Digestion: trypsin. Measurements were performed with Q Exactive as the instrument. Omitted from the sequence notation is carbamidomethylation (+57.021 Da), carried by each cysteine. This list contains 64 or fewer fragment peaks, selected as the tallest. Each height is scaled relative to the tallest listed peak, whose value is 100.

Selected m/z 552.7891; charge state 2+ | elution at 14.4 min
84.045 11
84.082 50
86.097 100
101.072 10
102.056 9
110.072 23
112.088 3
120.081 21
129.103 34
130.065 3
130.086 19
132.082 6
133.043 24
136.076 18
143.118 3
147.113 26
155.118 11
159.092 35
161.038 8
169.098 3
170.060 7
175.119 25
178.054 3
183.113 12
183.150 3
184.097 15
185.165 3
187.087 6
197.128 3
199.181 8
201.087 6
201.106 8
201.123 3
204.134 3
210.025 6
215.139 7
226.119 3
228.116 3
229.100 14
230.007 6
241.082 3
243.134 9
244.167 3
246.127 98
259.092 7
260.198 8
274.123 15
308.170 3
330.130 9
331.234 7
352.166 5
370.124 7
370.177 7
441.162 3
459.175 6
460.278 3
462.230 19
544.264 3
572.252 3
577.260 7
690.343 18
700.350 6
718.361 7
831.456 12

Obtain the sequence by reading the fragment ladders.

In neutral form, the 2+ precursor at m/z 552.7891 has a mass of 1103.564 Da.

Stepping through the y ions from the C-terminus, beginning from water plus a proton (19.018):
y1 147.113: +128.095 = K
y2 260.198: +113.085 = L/I
y3 331.234: +71.036 = A
y4 460.278: +129.044 = E
y6 718.361: +258.083 = possibly E + E
y7 831.456: +113.095 = L/I
Delta mass, final y ion to intact peptide (MH+): 273.11 = a gap that fits C(+57.02) + L/I, or S + W (order open)

Together the steps give [gap 273.11]L[gap 258.083]EALK, with each open stretch written as its mass. L stands for leucine or isoleucine, which have the same mass.

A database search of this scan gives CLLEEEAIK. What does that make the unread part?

Gap 273.11 -> C(cam)L (273.115)
Gap 258.083 -> EE (258.085)
Its calculated mass is 1103.553 Da, and the precursor gives 1103.564.

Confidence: 90%
Ion assignments:
84.045: immonium E-H2O
84.082: immonium K-NH3
86.097: immonium L/I
102.056: immonium E
129.103: y1-H2O+
130.086: y1-NH3+
133.043: a1+
147.113: y1+
246.127: a2+
260.198: y2+
274.123: b2+
330.130: internal EEA
331.234: y3+
459.175: internal EEEA
460.278: y4+
700.350: y6-H2O+
718.361: y6+
831.456: y7+